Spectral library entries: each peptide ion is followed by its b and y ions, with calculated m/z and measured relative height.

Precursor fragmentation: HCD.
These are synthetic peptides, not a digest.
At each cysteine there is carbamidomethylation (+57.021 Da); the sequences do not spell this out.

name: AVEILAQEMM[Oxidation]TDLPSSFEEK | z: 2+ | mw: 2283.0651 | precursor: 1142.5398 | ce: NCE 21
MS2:
mz=823.383 int=1.00 <y7>
mz=1461.696 int=0.39 <b13>
mz=854.462 int=0.18 <b8>
mz=597.361 int=0.16 <b6>
mz=1430.618 int=0.16 <y12>
mz=1152.542 int=0.15 <y10>
mz=1348.612 int=0.15 <b12>
mz=936.467 int=0.14 <y8>
mz=1559.660 int=0.14 <y13>
mz=413.239 int=0.13 <b4>
mz=526.324 int=0.13 <b5>
mz=1758.756 int=0.12 <y15>
mz=1299.577 int=0.12 <y11>
mz=405.198 int=0.11 <y3>
mz=1132.538 int=0.11 <b10>
mz=725.419 int=0.10 <b7>
mz=1051.494 int=0.10 <y9>
mz=985.502 int=0.09 <b9>
mz=1687.719 int=0.09 <y14>
mz=1233.585 int=0.07 <b11>
mz=552.266 int=0.07 <y4>
mz=276.155 int=0.07 <y2>
mz=300.155 int=0.06 <b3>
mz=992.966 int=0.06 <y17(2+)>
mz=639.298 int=0.04 <y5>
mz=1871.840 int=0.04 <y16>
mz=879.882 int=0.04 <y15(2+)>
mz=147.113 int=0.03 <y1>
mz=1879.882 int=0.02 <b17>
mz=1558.749 int=0.02 <b14>
mz=1645.781 int=0.01 <b15>
mz=171.113 int=0.01 <b2>
mz=844.363 int=0.01 <y14(2+)>
//

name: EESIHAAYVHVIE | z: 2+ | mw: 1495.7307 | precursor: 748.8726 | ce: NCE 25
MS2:
mz=618.804 int=1.00 <b11(2+)>
mz=569.270 int=0.85 <b10(2+)>
mz=675.346 int=0.43 <b12(2+)>
mz=1000.473 int=0.15 <b9>
mz=261.145 int=0.10 <y2>
mz=148.060 int=0.09 <y1>
mz=1038.537 int=0.09 <y9>
mz=497.272 int=0.09 <y4>
mz=667.305 int=0.08 <b6>
mz=259.092 int=0.08 <b2>
mz=519.772 int=0.08 <y9(2+)>
mz=596.267 int=0.07 <b5>
mz=619.830 int=0.07 <y11(2+)>
mz=1137.532 int=0.07 <b10>
mz=830.441 int=0.05 <y7>
mz=346.124 int=0.05 <b3>
mz=759.404 int=0.05 <y6>
mz=1236.601 int=0.04 <b11>
mz=738.342 int=0.03 <b7>
mz=360.213 int=0.03 <y3>
//

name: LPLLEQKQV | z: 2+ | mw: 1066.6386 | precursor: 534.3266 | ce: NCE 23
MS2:
mz=477.785 int=1.00 <y8(2+)>
mz=822.508 int=0.39 <b7>
mz=857.509 int=0.28 <y7>
mz=475.787 int=0.25 <b8(2+)>
mz=744.425 int=0.25 <y6>
mz=211.144 int=0.23 <b2>
mz=631.341 int=0.22 <y5>
mz=324.228 int=0.21 <b3>
mz=954.562 int=0.15 <y8>
mz=246.145 int=0.12 <y2>
mz=566.355 int=0.11 <b5>
mz=694.413 int=0.11 <b6>
mz=437.312 int=0.10 <b4>
mz=502.298 int=0.09 <y4>
mz=374.240 int=0.06 <y3>
mz=950.567 int=0.06 <b8>
mz=118.086 int=0.05 <y1>
mz=429.258 int=0.05 <y7(2+)>
mz=411.758 int=0.01 <b7(2+)>
//

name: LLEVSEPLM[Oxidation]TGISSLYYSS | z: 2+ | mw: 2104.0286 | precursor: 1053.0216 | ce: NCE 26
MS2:
mz=1434.682 int=1.00 <y13>
mz=671.361 int=0.88 <b6>
mz=356.218 int=0.56 <b3>
mz=1586.835 int=0.44 <b15>
mz=356.145 int=0.44 <y3>
mz=455.286 int=0.44 <b4>
mz=1299.687 int=0.41 <b12>
mz=227.175 int=0.41 <b2>
mz=1749.898 int=0.31 <b16>
mz=1186.602 int=0.28 <b11>
mz=1473.750 int=0.26 <b14>
mz=1028.533 int=0.24 <b9>
mz=519.209 int=0.23 <y4>
mz=193.082 int=0.21 <y2>
mz=1650.757 int=0.16 <y15>
mz=542.318 int=0.15 <b5>
mz=1386.719 int=0.14 <b13>
mz=806.357 int=0.13 <y7>
mz=1129.581 int=0.13 <b10>
mz=1077.510 int=0.13 <y10>
mz=768.414 int=0.11 <b7>
//